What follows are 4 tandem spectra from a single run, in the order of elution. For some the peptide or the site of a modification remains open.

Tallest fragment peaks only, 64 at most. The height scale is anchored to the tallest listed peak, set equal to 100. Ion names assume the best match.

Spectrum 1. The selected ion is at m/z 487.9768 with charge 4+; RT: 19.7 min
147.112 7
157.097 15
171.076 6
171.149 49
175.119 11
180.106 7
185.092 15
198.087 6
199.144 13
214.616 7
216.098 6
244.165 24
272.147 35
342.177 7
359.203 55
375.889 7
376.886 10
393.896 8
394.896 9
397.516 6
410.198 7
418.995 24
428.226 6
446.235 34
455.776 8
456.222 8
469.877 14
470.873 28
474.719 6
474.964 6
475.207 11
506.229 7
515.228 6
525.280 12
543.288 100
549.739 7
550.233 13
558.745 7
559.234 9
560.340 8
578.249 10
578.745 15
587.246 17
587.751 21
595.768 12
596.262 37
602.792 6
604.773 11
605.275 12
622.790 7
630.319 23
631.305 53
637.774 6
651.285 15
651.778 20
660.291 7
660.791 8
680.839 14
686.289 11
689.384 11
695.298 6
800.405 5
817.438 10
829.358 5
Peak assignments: internal SP-CO (157.097) | y1 (175.119) | y3++ (180.106) | internal SP (185.092) | b2-H2O (198.087) | y4-H2O++ (214.616) | b2 (216.098) | y5++ (272.147) | y3-NH3 (342.177) | y3 (359.203) | y4-H2O (428.226) | y4 (446.235) | b11-H2O++ (515.228) | y5-H2O (525.280) | y5 (543.288) | b12-H2O++ (558.745) | b12-NH3++ (559.234) | b13-NH3++ (587.751) | b13++ (596.262) | y6 (630.319) | b14-H2O++ (651.285) | b14-NH3++ (651.778) | b14++ (660.291) | b14++ isotope (660.791) | b15-NH3++ (695.298) | b8-NH3 (829.358)
Candidates:
1. QSLGHGQ(+0.98)HGSGSGQSPSPSR: about even, 60%
2. QSLGHGQHGSGSGQ(+0.98)SPSPSR: less likely, 20%
The peaks do not settle the modification site.
Neutral mass: 1947.878 Da

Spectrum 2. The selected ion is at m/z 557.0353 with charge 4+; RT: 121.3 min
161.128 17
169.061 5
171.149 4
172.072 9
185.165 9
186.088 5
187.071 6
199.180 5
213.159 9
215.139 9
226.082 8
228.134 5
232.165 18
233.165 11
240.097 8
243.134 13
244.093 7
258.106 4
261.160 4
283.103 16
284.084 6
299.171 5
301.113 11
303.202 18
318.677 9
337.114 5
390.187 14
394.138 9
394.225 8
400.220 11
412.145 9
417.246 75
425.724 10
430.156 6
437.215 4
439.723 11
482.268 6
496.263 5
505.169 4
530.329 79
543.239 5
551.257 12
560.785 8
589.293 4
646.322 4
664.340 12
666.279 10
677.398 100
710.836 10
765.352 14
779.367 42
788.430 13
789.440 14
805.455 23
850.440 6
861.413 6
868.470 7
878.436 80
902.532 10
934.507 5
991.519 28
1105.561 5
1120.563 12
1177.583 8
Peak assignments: no assignments
Candidates: no reliable match
Neutral mass: 2224.112 Da

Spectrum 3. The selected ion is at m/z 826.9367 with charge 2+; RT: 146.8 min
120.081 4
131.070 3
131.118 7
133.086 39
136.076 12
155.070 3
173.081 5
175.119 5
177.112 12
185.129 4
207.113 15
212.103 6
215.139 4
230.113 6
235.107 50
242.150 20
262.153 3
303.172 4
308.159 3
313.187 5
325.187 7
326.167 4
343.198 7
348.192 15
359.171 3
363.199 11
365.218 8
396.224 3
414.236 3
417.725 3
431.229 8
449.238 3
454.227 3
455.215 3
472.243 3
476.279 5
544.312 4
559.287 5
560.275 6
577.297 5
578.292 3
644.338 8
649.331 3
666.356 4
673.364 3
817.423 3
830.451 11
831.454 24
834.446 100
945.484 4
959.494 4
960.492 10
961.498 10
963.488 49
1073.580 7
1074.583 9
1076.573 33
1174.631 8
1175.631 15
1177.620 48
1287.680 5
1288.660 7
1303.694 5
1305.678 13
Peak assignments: Imm-Y (136.076) | y1 (175.119) | internal AL (185.129) | a2 (207.113) | internal QT-H2O (212.103) | internal TL (215.139) | internal QT (230.113) | b2 (235.107) | internal LQ (242.150) | y2 (262.153) | internal ALQ (313.187) | internal LQT-H2O (325.187) | internal LQT (343.198) | b3 (348.192) | internal PAW(+3.99) (359.171) | y3 (363.199) | internal ALQT (414.236) | y7++ (417.725) | internal QTLE (472.243) | y4 (476.279) | b5-H2O (559.287) | b5-NH3 (560.275) | b5 (577.297) | y11-H2O++ (644.338) | y5-NH3 (649.331) | y5 (666.356) | y7-NH3 (817.423) | y7 (834.446) | y8-H2O (945.484) | y8 (963.488) | y9 (1076.573) | y10 (1177.620) | y11-NH3 (1288.660) | y11 (1305.678)
Candidates:
1. YALQTLEPAW(+3.99)ITSR: highly likely, 90%
Formula: C75H117N19O23
Explained intensity: 67%
Backbone bonds with an ion: 11 of 13
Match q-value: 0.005
Neutral mass: 1651.859 Da

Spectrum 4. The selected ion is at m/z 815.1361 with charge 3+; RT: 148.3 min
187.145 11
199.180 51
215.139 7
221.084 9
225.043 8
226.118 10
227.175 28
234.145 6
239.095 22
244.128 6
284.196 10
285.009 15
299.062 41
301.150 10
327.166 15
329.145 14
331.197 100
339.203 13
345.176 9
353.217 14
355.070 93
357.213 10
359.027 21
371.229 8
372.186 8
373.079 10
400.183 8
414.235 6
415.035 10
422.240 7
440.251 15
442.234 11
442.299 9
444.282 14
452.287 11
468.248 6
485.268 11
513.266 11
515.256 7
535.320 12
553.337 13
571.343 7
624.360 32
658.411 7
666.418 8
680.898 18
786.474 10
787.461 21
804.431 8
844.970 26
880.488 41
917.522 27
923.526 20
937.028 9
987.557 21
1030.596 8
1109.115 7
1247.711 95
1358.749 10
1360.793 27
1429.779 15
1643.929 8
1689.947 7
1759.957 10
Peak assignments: internal TI-CO (187.145) | a2 (199.180) | internal TI (215.139) | internal GSV-H2O (226.118) | b2 (227.175) | y2 (234.145) | internal GSV (244.128) | b3 (284.196) | internal N(+0.98)GGV (329.145) | y3 (331.197) | internal GSVT (345.176) | b4-H2O (353.217) | internal LGSV (357.213) | b4 (371.229) | y4 (444.282) | b5-H2O (452.287) | b6-H2O (553.337) | b6 (571.343) | y11++ (624.360) | y6 (658.411) | b7-H2O (666.418) | y12++ (680.898) | y7 (786.474) | y15++ (787.461) | y16++ (844.970) | y17++ (880.488) | y8 (923.526) | y18++ (937.028) | y19++ (987.557) | y22++ (1109.115) | y11 (1247.711) | y12 (1360.793) | y17 (1759.957)
Candidates:
1. LLGSVTIAN(+0.98)GGVLPNIHQTLLPSK: almost certain, 99%
Formula: C110H187N29O33
Explained intensity: 60%
Backbone bonds with an ion: 16 of 23
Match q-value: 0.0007
Neutral mass: 2442.386 Da

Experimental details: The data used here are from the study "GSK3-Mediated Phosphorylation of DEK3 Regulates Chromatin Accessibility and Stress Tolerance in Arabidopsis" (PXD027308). Species sampled: Arabidopsis thaliana. Experimental condition: material: seedling nuclei; time: 10 days old; genotype: DEK3 T313A-GFP (phospho-null); treatment: GFP immunoprecipitation; extract: anti-GFP pull-down of cross-linked nuclear extract. Proteolysis was carried out with trypsin. The instrument in this experiment was Q Exactive; ions were fragmented by HCD.